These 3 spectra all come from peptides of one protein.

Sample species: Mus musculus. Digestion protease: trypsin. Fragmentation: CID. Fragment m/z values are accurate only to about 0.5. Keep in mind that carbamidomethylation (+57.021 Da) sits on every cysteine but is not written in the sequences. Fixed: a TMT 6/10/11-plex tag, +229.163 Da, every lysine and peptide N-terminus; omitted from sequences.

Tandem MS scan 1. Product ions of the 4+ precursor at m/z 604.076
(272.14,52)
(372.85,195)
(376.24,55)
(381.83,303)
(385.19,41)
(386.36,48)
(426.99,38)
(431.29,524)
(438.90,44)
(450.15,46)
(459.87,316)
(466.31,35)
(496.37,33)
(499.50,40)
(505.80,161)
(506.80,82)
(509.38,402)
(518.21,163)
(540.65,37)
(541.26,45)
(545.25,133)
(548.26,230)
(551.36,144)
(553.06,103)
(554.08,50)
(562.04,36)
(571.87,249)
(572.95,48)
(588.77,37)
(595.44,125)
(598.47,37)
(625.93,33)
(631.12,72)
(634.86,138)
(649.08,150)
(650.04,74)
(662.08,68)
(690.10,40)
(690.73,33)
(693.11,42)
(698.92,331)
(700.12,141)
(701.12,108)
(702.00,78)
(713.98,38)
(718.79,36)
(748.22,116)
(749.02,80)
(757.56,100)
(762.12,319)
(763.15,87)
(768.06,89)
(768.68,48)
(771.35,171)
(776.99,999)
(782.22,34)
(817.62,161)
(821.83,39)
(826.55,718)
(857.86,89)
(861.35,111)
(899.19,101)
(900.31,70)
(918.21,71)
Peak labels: 438.90: y3; 553.06: y4; 771.35: y6; 899.19: y7; 634.86: y10++; 698.92: y11++; 748.22: y12++; 776.99: y13++; 826.55: y14++; 562.04: b3; 649.08: b4; 762.12: b5; 381.83: b5++; 861.35: b6; 431.29: b6++; 918.21: b7; 459.87: b7++; 509.38: b8++; 821.83: b13++; 857.86: b14++; 631.12: b4-H2O; 554.08: y4 13C; 650.04: b4 13C; 763.15: b5 13C
Peptide: FANSLVGVQQQLQAFNTYR - high, 99%

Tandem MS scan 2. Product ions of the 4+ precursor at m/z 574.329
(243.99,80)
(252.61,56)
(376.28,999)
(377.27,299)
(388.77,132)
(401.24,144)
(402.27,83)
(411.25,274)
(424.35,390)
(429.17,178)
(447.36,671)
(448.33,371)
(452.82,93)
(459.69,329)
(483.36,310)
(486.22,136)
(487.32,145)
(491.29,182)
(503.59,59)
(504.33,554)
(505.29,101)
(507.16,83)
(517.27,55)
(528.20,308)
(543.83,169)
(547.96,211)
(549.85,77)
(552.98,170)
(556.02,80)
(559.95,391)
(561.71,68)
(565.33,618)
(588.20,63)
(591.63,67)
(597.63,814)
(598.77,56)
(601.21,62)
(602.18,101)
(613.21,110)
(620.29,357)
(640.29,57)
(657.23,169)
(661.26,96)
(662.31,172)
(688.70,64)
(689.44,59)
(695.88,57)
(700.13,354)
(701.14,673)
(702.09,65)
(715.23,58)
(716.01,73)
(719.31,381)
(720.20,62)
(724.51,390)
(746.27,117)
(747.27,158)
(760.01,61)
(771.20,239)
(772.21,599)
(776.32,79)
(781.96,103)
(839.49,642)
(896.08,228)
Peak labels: 376.28: y1; 504.33: y2; 695.88: y8++; 483.36: y9+++; 760.01: y10++; 507.16: y10+++; 613.21: b4; 776.32: b5; 452.82: b7++; 781.96: b11++; 839.49: b12++; 896.08: b13++; 487.32: y2-NH3; 424.35: y5++ or b6++; 724.51: y9++ or b10++; 377.27: y1 13C; 505.29: y2 13C
Peptide: LQAAYAGDKADDIQK - high, 99%

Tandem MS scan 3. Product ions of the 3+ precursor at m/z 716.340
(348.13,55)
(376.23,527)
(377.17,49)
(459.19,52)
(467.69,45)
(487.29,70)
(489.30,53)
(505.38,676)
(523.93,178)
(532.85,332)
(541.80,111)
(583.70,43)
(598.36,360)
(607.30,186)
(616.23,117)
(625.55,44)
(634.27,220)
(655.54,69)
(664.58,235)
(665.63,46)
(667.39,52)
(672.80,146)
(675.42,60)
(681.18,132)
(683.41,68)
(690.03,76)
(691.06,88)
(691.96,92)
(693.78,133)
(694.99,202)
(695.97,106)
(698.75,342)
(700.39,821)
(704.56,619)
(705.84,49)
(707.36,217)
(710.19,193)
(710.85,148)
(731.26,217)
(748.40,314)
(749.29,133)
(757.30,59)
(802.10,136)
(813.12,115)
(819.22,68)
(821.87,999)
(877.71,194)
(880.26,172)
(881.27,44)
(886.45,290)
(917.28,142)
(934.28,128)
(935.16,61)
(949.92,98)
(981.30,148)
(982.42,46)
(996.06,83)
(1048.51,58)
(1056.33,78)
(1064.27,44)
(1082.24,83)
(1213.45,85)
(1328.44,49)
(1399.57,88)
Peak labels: 376.23: y1; 505.38: y2; 748.40: y4; 819.22: y5; 934.28: y6; 467.69: y6++; 583.70: y8++; 880.26: b5; 981.30: b6; 541.80: b7++; 1213.45: b8; 607.30: b8++; 1328.44: b9; 664.58: b9++; 1399.57: b10; 757.30: b11++; 821.87: b12++; 616.23: y3-H2O; 1048.51: y7-NH3; 598.36: b8-H2O++; 459.19: a2; 532.85: b7-H2O++ or y7++; 634.27: y3 or y9++; 731.26: b4-H2O or y4-NH3; 886.45: b13++ or y13-H2O++; 377.17: y1 13C; 881.27: b5 13C; 935.16: y6 13C; 982.42: b6 13C
Peptide: QEDFMTTMDANEEK - high, 99%

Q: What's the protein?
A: Spectrin beta chain, non-erythrocytic 1 (Sptbn1, Q62261).